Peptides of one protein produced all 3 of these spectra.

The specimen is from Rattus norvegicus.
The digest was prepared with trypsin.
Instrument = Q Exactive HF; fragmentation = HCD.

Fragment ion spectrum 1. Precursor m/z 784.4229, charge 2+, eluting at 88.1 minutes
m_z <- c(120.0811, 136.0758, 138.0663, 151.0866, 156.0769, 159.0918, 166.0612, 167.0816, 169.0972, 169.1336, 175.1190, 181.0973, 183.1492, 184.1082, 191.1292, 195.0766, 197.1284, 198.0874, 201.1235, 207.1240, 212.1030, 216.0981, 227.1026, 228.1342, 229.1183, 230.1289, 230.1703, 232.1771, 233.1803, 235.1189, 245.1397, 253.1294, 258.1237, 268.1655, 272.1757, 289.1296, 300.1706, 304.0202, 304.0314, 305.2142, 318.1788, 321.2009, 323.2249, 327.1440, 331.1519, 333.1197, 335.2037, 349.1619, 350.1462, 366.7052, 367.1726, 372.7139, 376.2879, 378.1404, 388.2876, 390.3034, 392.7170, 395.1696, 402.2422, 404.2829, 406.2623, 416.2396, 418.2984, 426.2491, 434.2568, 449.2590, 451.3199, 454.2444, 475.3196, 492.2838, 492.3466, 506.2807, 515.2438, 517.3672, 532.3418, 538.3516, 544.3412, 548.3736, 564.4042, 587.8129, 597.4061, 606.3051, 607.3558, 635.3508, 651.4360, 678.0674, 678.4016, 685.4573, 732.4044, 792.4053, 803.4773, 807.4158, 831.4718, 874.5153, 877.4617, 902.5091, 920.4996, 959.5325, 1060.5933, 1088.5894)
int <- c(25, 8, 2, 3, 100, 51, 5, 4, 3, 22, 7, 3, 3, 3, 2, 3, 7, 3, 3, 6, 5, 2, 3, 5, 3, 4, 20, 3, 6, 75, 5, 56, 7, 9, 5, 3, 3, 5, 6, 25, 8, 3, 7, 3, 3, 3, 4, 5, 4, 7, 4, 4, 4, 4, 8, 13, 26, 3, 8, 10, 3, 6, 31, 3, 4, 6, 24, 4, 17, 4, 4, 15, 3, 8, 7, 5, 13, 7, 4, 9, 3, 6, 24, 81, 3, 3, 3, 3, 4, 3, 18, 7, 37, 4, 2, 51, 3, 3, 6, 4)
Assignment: [+304.2071]-LGC[+57.0215]PVAWINPH 99%
Identified fragments: 156.08 [y1+], 635.35 [b3+], 235.12 [y2-H2O+], 253.13 [y2+], 159.09 [immonium W], 902.51 [b6+], 831.47 [b5+], 418.30 [b1+], 305.21 [tag ion], 607.36 [a3+], 169.13 [internal PV-CO], 803.48 [a5+], 475.32 [b2+], 390.30 [a1+], 268.17 [internal PVA], 197.13 [internal PV], 258.12 [internal AW], 1060.59 [a7+], 349.16 [y3-H2O+], 228.13 [internal IN], 212.10 [internal NP], 272.18 [internal WI-CO], 1088.59 [b7+], 732.40 [b4+], 874.52 [a6+], 367.17 [y3+], 230.13 [internal AW-CO], 454.24 [internal PVAW], 350.15 [y3-NH3+], 300.17 [internal WI], 184.11 [internal NP-CO], 138.07 [y1-H2O+]

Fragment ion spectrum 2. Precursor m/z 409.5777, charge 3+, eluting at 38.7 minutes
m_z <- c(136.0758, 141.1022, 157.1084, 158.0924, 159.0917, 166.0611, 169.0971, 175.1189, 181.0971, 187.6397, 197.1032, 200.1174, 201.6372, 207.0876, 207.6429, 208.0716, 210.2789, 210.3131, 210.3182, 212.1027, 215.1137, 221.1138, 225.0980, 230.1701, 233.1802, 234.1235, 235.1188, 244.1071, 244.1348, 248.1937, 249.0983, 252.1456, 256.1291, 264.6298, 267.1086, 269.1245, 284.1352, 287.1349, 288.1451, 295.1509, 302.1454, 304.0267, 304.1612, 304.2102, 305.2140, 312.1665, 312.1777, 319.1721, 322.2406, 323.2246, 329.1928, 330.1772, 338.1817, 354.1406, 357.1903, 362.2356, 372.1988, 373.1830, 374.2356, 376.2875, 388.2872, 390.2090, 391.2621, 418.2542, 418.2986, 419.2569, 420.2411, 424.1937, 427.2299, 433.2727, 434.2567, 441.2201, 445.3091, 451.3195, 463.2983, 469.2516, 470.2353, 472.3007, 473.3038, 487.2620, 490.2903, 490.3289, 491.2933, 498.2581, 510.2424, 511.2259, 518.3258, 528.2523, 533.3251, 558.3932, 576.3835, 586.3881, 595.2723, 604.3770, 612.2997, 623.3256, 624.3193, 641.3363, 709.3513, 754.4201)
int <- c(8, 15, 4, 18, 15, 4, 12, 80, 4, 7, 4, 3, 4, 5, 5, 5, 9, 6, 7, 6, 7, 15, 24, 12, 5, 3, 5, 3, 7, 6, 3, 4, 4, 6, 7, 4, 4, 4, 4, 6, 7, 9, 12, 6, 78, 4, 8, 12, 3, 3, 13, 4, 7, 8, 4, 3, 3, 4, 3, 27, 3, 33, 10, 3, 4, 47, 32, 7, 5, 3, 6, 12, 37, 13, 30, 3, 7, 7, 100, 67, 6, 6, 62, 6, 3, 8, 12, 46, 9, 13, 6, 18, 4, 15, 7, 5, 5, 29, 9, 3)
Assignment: [+304.2071]-PAILSHER 99%
Identified fragments: 473.30 [b2+], 175.12 [y1+], 305.21 [tag ion], 528.25 [y4+], 445.31 [a2+], 641.34 [y5+], 158.09 [y1-NH3+], 586.39 [b3+], 221.11 [y3++], 558.39 [a3+], 441.22 [y3+], 304.16 [y2+], 354.14 [internal SHE], 511.23 [y4-NH3+], 338.18 [internal LSH], 424.19 [y3-NH3+], 264.63 [y4++], 623.33 [y5-H2O+], 252.15 [y6+++], 312.17 [y5-H2O++], 157.11 [y1-H2O+], 287.13 [y2-NH3+], 754.42 [y6+], 510.24 [y4-H2O+]

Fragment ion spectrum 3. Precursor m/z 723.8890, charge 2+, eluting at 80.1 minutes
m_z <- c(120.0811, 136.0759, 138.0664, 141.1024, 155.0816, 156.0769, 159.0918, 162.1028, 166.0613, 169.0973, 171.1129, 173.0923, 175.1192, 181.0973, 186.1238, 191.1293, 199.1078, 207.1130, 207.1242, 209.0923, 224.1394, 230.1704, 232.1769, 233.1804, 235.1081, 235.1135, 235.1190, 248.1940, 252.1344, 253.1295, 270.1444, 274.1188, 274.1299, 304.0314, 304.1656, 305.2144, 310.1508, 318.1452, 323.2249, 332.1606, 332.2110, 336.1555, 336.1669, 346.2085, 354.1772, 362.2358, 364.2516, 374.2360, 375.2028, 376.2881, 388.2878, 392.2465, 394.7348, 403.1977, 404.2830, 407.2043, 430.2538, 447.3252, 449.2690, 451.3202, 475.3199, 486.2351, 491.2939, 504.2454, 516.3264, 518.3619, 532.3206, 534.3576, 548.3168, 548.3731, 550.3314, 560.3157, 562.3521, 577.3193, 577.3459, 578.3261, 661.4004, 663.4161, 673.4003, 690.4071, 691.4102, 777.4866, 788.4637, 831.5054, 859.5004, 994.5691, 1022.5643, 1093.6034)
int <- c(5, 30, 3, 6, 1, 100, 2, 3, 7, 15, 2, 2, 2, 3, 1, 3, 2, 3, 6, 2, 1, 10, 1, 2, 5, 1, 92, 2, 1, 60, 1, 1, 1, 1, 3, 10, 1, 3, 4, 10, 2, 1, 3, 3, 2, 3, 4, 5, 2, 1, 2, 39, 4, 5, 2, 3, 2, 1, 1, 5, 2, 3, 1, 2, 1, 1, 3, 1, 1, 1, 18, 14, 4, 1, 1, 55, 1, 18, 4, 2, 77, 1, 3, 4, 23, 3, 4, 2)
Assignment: [+304.2071]-SWLPAYATPH 99%
Identified fragments: 156.08 [y1+], 235.12 [y2-H2O+], 691.41 [b3+], 253.13 [y2+], 578.33 [b2+], 392.25 [b1+], 136.08 [immonium Y], 859.50 [b5+], 663.42 [a3+], 550.33 [a2+], 169.10 [internal PA], 560.32 [b2-H2O+], 305.21 [tag ion], 332.16 [internal PAY], 141.10 [internal PA-CO], 235.11 [internal AY], 403.20 [internal PAYA], 831.51 [a5+], 364.25 [a1+], 1022.56 [b6+], 673.40 [b3-H2O+], 788.46 [b4+], 994.57 [a6+], 207.11 [internal AY-CO], 138.07 [y1-H2O+], 407.20 [y4-H2O+], 318.15 [internal YAT-H2O], 181.10 [internal TP-H2O], 336.17 [y3-H2O+], 159.09 [immonium W], 171.11 [internal TP-CO], 354.18 [y3+], 199.11 [internal TP], 504.25 [internal PAYAT], 173.09 [internal AT], 1093.60 [b7+], 252.13 [internal ATP-H2O], 270.14 [internal ATP], 155.08 [internal AT-H2O], 336.16 [internal YAT]

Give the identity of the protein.
Long-chain fatty acid transport protein 5 (Slc27a5, Q9ES38).

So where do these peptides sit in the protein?
LGCPVAWINPH (197-207), PAILSHER (304-311), SWLPAYATPH (618-627).

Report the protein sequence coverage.
They cover 4% of the protein, 29 of its 690 residues.